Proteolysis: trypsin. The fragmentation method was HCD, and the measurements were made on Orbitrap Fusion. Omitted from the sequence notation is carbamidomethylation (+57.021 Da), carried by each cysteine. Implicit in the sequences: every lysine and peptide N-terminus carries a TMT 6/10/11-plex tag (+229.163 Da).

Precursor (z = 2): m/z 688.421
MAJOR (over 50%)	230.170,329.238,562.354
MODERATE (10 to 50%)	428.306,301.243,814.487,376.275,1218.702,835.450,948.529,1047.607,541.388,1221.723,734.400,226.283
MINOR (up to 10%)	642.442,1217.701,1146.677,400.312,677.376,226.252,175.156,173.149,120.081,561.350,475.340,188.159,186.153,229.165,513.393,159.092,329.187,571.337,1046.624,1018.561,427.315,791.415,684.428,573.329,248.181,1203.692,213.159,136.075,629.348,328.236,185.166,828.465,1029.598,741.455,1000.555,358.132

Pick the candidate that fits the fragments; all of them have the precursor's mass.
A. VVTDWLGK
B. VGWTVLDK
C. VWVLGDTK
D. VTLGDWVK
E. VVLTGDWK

VVLTGDWK, candidate E. Matched b and y ions per candidate: 6 for A, 4 for B, 4 for C, 5 for D and 13 for E.

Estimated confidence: very high
Annotation: 376.275 is y1; 562.354 is y2; 677.376 is y3; 734.400 is y4; 835.450 is y5; 948.529 is y6; 1047.607 is y7; 329.238 is b1; 428.306 is b2; 541.388 is b3; 642.442 is b4; 814.487 is b6; 1000.555 is b7; 1029.598 is y7-H2O; 301.243 is a1; 400.312 is a2; 513.393 is a3; 185.166 is int(VL-CO); 213.159 is int(VL); 159.092 is imm(W); 230.170 is tag ion